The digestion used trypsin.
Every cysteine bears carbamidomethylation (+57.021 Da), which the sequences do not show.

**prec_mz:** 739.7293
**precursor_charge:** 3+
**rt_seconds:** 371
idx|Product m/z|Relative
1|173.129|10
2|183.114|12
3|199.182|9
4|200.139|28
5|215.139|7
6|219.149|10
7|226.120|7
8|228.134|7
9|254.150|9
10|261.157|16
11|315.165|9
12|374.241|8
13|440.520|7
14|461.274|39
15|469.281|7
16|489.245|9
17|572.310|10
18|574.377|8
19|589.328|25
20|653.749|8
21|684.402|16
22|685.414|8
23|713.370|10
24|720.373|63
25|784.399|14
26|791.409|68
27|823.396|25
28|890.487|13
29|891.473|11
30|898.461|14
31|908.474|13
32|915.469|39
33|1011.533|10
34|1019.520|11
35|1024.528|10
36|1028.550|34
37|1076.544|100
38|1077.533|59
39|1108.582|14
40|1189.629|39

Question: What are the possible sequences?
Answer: {"VFNQAGLANILGEVAMQSINK": "firm"}

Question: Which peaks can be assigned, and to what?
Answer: 261.16 = y2 | 374.24 = y3 | 461.27 = y4 | 589.33 = y5 | 720.37 = y6 | 791.41 = y7 | 890.49 = y8 | 1019.52 = y9 | 1076.54 = y10 | 1189.63 = y11 | 489.25 = b4 | 915.47 = b9 | 1028.55 = b10 | 572.31 = y5-17 | 713.37 = b7-17 | 784.40 = b8-17 | 1011.53 = b10-17 | 219.15 = a2 | 200.14 = internal NI-28 | 228.13 = internal NI | 315.17 = internal SIN

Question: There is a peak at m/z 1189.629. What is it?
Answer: The ion y11 gives the peak at m/z 1189.629; it corresponds to the last 11 residues (LGEVAMQSINK), charge 1+.